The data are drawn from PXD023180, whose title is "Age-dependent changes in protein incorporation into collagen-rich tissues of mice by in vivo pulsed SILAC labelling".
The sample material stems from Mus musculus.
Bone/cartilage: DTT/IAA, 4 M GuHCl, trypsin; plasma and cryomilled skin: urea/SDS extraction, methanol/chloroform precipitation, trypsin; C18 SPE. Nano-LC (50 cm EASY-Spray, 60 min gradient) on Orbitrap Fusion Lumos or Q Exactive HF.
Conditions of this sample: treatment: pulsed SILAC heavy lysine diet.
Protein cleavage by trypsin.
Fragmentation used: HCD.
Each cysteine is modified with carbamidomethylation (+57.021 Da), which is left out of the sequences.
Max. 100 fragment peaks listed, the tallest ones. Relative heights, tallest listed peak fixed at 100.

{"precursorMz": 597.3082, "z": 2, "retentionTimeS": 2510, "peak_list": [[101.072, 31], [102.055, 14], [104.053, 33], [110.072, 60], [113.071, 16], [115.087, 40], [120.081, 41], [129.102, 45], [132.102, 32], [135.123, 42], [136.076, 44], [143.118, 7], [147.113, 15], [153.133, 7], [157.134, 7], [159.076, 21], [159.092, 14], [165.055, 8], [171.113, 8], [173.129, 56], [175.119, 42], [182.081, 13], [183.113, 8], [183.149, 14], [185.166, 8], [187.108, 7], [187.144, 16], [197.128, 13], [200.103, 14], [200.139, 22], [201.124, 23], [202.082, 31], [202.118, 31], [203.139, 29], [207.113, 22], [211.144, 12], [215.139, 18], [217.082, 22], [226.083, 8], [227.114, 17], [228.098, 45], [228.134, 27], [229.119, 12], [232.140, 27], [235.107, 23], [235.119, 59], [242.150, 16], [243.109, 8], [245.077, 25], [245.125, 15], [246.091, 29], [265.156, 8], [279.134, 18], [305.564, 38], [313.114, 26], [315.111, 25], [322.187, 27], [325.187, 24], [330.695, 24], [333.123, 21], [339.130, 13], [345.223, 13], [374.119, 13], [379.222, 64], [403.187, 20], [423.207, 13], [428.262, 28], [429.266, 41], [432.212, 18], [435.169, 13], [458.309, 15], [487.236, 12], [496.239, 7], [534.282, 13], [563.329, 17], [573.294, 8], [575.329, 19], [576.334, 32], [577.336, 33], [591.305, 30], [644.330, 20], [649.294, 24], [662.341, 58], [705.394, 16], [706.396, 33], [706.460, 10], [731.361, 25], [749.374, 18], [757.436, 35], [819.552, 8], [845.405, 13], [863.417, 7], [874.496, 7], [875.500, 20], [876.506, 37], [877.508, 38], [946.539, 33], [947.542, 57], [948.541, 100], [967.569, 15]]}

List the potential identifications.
{"HPWLGASNQAL": "almost certain, 99%"}

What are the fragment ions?
101.072 → immonium Q
110.072 → immonium H
132.102 → y(1)
159.092 → immonium W
203.139 → y(2)
235.119 → b(2)
403.187 → b(3)-H2O
423.207 → b(8)-H2O²⁺
432.212 → b(8)²⁺
487.236 → b(9)-H2O²⁺
496.239 → b(9)²⁺
534.282 → b(4)
573.294 → b(5)-H2O
591.305 → b(5)
644.330 → b(6)-H2O
662.341 → b(6)
731.361 → b(7)-H2O
749.374 → b(7)
845.405 → b(8)-H2O
863.417 → b(8)